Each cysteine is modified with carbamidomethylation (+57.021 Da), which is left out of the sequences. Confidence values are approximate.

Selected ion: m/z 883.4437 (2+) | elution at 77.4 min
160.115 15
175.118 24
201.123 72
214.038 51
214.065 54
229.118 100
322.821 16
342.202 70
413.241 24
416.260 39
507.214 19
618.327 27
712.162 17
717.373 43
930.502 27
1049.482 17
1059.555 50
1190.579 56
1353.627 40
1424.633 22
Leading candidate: DLLAYMENVVSDALGR (99%)
PTMs: none
Intensity explained: 70%
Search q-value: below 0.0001
Protein: HTH-type transcriptional regulator MmpR5 (mmpR5, I6Y8F7)
Position in protein: 141-156
Species: Mycobacterium tuberculosis
Neutral mass: 1764.873 Da
Residues whose order the peaks leave open: D1-L2, N8-V9, S11-D12, A13-G15
Annotation:
229.118	b2
201.123	a2
342.202	b3
1190.579	y11
1059.555	y10
1353.627	y12
416.260	y4
618.327	y6
930.502	y9
175.118	y1
413.241	b4
1049.482	b9

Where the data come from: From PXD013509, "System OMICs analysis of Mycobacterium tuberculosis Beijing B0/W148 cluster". The sample was obtained from Mycobacterium tuberculosis. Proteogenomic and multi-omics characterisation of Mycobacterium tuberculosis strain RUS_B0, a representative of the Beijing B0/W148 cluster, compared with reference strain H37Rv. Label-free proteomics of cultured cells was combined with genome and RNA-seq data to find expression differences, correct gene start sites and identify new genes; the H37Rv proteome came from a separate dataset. Sample conditions: material: cells; medium: Middlebrook 7H9 with OADC; extract: whole-cell lysate, in-gel trypsin digest. The proteins were cleaved with trypsin. These spectra were measured on Q Exactive.